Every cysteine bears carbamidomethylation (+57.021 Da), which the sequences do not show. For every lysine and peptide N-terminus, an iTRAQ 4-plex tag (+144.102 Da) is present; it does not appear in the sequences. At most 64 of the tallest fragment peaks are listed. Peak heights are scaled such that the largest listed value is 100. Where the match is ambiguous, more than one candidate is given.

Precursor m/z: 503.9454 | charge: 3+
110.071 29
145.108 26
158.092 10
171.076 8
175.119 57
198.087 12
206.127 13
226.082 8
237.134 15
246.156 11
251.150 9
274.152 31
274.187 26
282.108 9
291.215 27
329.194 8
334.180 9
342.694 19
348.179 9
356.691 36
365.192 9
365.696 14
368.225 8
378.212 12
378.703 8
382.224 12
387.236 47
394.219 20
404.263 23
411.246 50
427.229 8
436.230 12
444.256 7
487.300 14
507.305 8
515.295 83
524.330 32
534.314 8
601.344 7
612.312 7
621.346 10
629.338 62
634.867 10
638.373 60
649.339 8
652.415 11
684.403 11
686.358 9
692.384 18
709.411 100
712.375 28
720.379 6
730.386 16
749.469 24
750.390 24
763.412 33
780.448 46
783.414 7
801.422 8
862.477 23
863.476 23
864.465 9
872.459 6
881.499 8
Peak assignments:
175.119	y1 +R
274.187	y2 +V
411.246	y3 +H
206.127	y3^2
524.330	y4 +L
638.373	y5 +N
709.411	y6 +A
780.448	y7 +A
881.499	y8 +T
274.152	b1 +E
387.236	b2 +L
515.295	b3 +Q
629.338	b4 +N
730.386	b5 +T
801.422	b6 +A
872.459	b7 +A
158.092	y1-NH3
394.219	y3-NH3
507.305	y4-NH3
621.346	y5-NH3
692.384	y6-NH3
864.465	y8-NH3
612.312	b4-NH3
712.375	b5-H2O
783.414	b6-H2O
246.156	a1
487.300	a3
601.344	a4
237.134	internal HV
251.150	internal LH
365.192	internal NLH
436.230	internal ANLH
110.071	imm(H)
145.108	cleaved tag
ID: ELQNTAANLHVR
Conf.: 0.99
Alternatives: none found
PTMs: only the fixed ones
Monoisotopic mass: 1508.8181 Da
Precursor error: -2.5 ppm
Matched intensity: 68%
Bonds covered: 11 of 11
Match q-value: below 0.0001
Protein: Secretory carrier-associated membrane protein 2 (Scamp2, Q9ERN0)
Measured neutral mass: 1508.814 Da
Order not shown by the fragments: none

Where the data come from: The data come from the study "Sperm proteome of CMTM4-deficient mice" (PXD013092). Sample from Mus musculus. Experimental condition: material: sperm; itraq mix: Cmtm4 knockout and wild type. Protease used: trypsin. MS instrument: Q Exactive.